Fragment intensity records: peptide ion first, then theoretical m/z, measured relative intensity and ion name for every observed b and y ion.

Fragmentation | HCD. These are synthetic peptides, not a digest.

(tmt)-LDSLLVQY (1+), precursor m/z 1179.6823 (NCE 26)
m/z 870.550 (I=100.0) "b6" / m/z 771.481 (I=81.0) "b5" / m/z 998.608 (I=57.0) "b7" /
m/z 658.397 (I=34.0) "b4" / m/z 458.281 (I=17.0) "b2" / m/z 545.313 (I=9.0) "b3" /
m/z 343.254 (I=4.0) "b1"

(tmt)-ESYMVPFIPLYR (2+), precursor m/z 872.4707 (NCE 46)
m/z 740.349 (I=100.0) "b4" / m/z 609.308 (I=92.0) "b3" / m/z 446.245 (I=61.0) "b2" /
m/z 175.119 (I=50.0) "y1" / m/z 839.417 (I=48.0) "b5" / m/z 359.213 (I=47.0) "b1" /
m/z 548.319 (I=28.0) "y4" / m/z 905.524 (I=15.0) "y7" / m/z 338.182 (I=9.0) "y2" /
m/z 661.403 (I=4.0) "y5" / m/z 1004.593 (I=4.0) "y8" / m/z 1083.538 (I=4.0) "b7" /
m/z 451.266 (I=3.0) "y3" / m/z 936.470 (I=3.0) "b6" / m/z 1135.633 (I=3.0) "y9" /
m/z 808.472 (I=2.0) "y6" / m/z 1385.729 (I=2.0) "y11"

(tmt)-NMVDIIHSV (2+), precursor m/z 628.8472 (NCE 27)
m/z 526.792 (I=100.0) "b7 2+" / m/z 915.517 (I=89.3) "b6" / m/z 570.308 (I=67.9) "b8 2+" /
m/z 342.177 (I=57.1) "y3" / m/z 802.433 (I=35.7) "b5" / m/z 689.349 (I=28.6) "b4" /
m/z 568.345 (I=10.7) "y5" / m/z 455.261 (I=3.6) "y4"

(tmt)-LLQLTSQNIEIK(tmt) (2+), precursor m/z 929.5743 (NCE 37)
m/z 584.397 (I=100.0) "b3" / m/z 343.254 (I=91.0) "b1" / m/z 376.276 (I=86.0) "y1" /
m/z 456.338 (I=66.0) "b2" / m/z 489.360 (I=60.0) "y2" / m/z 697.481 (I=48.0) "b4" /
m/z 618.402 (I=45.0) "y3" / m/z 1161.668 (I=36.0) "y8" / m/z 798.529 (I=32.0) "b5" /
m/z 1127.662 (I=32.0) "b8" / m/z 1060.620 (I=30.0) "y7" / m/z 1369.789 (I=25.0) "b10" /
m/z 845.529 (I=23.0) "y5" / m/z 1274.752 (I=22.0) "y9" / m/z 731.486 (I=20.0) "y4" /
m/z 1013.619 (I=20.0) "b7" / m/z 1240.746 (I=19.0) "b9" / m/z 1402.810 (I=17.0) "y10" /
m/z 1515.894 (I=16.0) "y11" / m/z 885.561 (I=15.0) "b6" / m/z 973.588 (I=12.0) "y6" /
m/z 1482.873 (I=9.0) "b11"

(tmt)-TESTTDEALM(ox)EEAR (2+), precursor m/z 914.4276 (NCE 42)
m/z 175.119 (I=100.0) "y1" / m/z 864.415 (I=92.0) "b6" / m/z 246.156 (I=69.0) "y2" /
m/z 993.457 (I=66.0) "b7" / m/z 460.260 (I=56.0) "b2" / m/z 1064.495 (I=53.0) "b8" /
m/z 375.199 (I=45.0) "y3" / m/z 331.218 (I=36.0) "b1" / m/z 547.292 (I=30.0) "b3" /
m/z 648.340 (I=20.0) "b4" / m/z 504.241 (I=19.0) "y4" / m/z 749.388 (I=14.0) "b5" /
m/z 1177.579 (I=12.0) "b9"

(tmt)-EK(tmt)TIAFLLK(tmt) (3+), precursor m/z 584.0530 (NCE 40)
m/z 501.323 (I=100.0) "b5 2+" / m/z 574.858 (I=81.0) "b6 2+" / m/z 376.276 (I=80.0) "y1" /
m/z 489.360 (I=79.0) "y2" / m/z 465.805 (I=70.0) "b4 2+" / m/z 409.263 (I=64.0) "b3 2+" /
m/z 602.444 (I=46.0) "y3" / m/z 820.549 (I=45.0) "y5" / m/z 749.512 (I=40.0) "y4" /
m/z 631.400 (I=36.0) "b7 2+" / m/z 1001.640 (I=19.0) "b5" / m/z 1148.708 (I=16.0) "b6" /
m/z 358.739 (I=14.0) "b2 2+" / m/z 359.213 (I=14.0) "b1" / m/z 817.518 (I=14.0) "b3" /
m/z 930.602 (I=12.0) "b4" / m/z 696.473 (I=11.0) "y8 2+" / m/z 933.633 (I=10.0) "y6" /
m/z 1034.681 (I=9.0) "y7" / m/z 1261.792 (I=8.0) "b7" / m/z 687.942 (I=7.0) "b8 2+" /
m/z 716.471 (I=6.0) "b2" / m/z 1374.876 (I=3.0) "b8"

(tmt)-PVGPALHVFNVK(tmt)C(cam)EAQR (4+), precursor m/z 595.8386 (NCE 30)
m/z 690.866 (I=100.0) "y9 2+" / m/z 740.401 (I=77.0) "y10 2+" / m/z 764.487 (I=62.0) "b6" /
m/z 451.276 (I=54.0) "b7 2+" / m/z 539.622 (I=33.0) "y11 3+" / m/z 651.403 (I=33.0) "b5" /
m/z 808.930 (I=28.0) "y11 2+" / m/z 500.811 (I=19.0) "b8 2+" / m/z 617.332 (I=17.0) "y8 2+" /
m/z 483.313 (I=11.0) "b3" / m/z 574.345 (I=8.0) "b9 2+" / m/z 175.119 (I=6.0) "y1" /
m/z 560.311 (I=5.0) "y7 2+" / m/z 577.317 (I=5.0) "y12 3+" / m/z 669.713 (I=5.0) "b14 3+" /
m/z 374.215 (I=4.0) "y3" / m/z 510.777 (I=4.0) "y6 2+" / m/z 573.355 (I=4.0) "b12 3+" /
m/z 736.078 (I=4.0) "b16 3+" / m/z 865.472 (I=4.0) "y12 2+" / m/z 426.291 (I=3.0) "b2" /
m/z 631.366 (I=3.0) "b10 2+" / m/z 633.347 (I=3.0) "y14 3+" / m/z 693.392 (I=3.0) "b15 3+" /
m/z 900.991 (I=3.0) "y13 2+" / m/z 949.517 (I=2.0) "y14 2+" / m/z 978.028 (I=2.0) "y15 2+" /
m/z 626.699 (I=1.0) "b13 3+" / m/z 680.901 (I=1.0) "b11 2+"

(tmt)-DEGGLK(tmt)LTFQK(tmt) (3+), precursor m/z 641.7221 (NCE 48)
m/z 345.197 (I=100.0) "b1" / m/z 588.283 (I=68.0) "b4" / m/z 376.276 (I=61.0) "y1" /
m/z 701.367 (I=47.0) "b5" / m/z 474.240 (I=40.0) "b2" / m/z 529.816 (I=37.0) "b6 2+" /
m/z 752.450 (I=30.0) "y4" / m/z 504.334 (I=29.0) "y2" / m/z 651.403 (I=29.0) "y3" /
m/z 531.261 (I=21.0) "b3" / m/z 865.534 (I=14.0) "y5" / m/z 636.882 (I=10.0) "b8 2+" /
m/z 586.358 (I=9.0) "b7 2+"

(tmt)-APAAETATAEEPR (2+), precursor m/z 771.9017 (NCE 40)
m/z 272.172 (I=100.0) "y2" / m/z 301.207 (I=53.0) "b1" / m/z 175.119 (I=18.0) "y1" /
m/z 1242.596 (I=10.0) "y12" / m/z 401.214 (I=7.0) "y3" / m/z 669.377 (I=7.0) "b5" /
m/z 469.297 (I=6.0) "b3" / m/z 540.334 (I=5.0) "b4" / m/z 874.427 (I=5.0) "y8" /
m/z 770.425 (I=4.0) "b6" / m/z 773.379 (I=3.0) "y7" / m/z 841.462 (I=3.0) "b7" /
m/z 1074.506 (I=3.0) "y10" / m/z 398.260 (I=2.0) "b2" / m/z 601.294 (I=2.0) "y5" /
m/z 702.342 (I=2.0) "y6" / m/z 942.509 (I=2.0) "b8" / m/z 1003.469 (I=2.0) "y9" /
m/z 1142.589 (I=2.0) "b10" / m/z 1145.543 (I=2.0) "y11" / m/z 530.257 (I=1.0) "y4" /
m/z 1013.547 (I=1.0) "b9"